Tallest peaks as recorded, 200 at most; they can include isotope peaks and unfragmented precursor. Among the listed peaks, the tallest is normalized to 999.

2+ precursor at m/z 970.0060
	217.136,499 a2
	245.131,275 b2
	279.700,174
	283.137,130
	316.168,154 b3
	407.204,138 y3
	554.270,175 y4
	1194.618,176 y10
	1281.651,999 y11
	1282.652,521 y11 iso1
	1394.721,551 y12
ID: MLATQLSLDDLALFMTR
Estimated confidence: 0.90
Close rivals: nothing close
Mods: none
Molecular formula: C85H143N21O26S2
Monoisotopic mass: 1937.9955 Da
Precursor mass error: +1.0 ppm
Backbone bonds with an ion: 7 of 16
Observed mass: 1937.997 Da
Order taken from the database: M1-L2, T4-Q5, L8-L13, M15-R17

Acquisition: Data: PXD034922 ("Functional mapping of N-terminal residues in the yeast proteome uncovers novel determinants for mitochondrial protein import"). Material from Saccharomyces cerevisiae was analysed. Sample conditions: strain: BY4741; material: cells; genotype: NAT3-protein A tagged; treatment: bait Nat3p (NatB); extract: IgG affinity purification of translating ribosomes (sel-TRAP). Protease: trypsin. The measurements used Q Exactive as the mass spectrometer and HCD for fragmentation.